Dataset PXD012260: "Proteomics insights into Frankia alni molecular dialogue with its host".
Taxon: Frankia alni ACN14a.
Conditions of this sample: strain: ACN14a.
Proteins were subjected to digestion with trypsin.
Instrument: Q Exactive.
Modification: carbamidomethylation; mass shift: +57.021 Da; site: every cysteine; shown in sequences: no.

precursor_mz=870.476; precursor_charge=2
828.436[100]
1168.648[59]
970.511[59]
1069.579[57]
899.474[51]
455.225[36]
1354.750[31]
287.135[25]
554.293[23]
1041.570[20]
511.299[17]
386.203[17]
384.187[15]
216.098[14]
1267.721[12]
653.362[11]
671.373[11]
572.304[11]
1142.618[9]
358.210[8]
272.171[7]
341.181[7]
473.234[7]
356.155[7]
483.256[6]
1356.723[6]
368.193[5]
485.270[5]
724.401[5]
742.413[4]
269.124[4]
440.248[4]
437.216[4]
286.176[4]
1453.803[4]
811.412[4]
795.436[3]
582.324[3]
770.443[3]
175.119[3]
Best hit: SGAAVSVVVAAPGYPAAPR
Posterior probability: 0.99
Also possible: none in contention
Molecular formula: C78H126N22O23; Monoisotopic mass: 1738.9366 Da; Matched intensity: 85%; Bond coverage: 12 of 18; Order not fixed by the main ion series: S1-A3, P12-Y14, P15-A17
Annotation: 175.119 is y1; 216.098 is b3; 269.124 is b4-H2O; 272.171 is y2; 286.176 is internal-VSV; 287.135 is b4; 358.210 is a5; 368.193 is b5-H2O; 386.203 is b5; 455.225 is b6-H2O; 473.234 is b6; 511.299 is y5; 554.293 is b7-H2O; 572.304 is b7; 653.362 is b8-H2O; 671.373 is b8; 770.443 is b9; 811.412 is y8-NH3; 828.436 is y8; 899.474 is y9; 970.511 is y10; 1069.579 is y11; 1168.648 is y12; 1267.721 is y13; 1354.750 is y14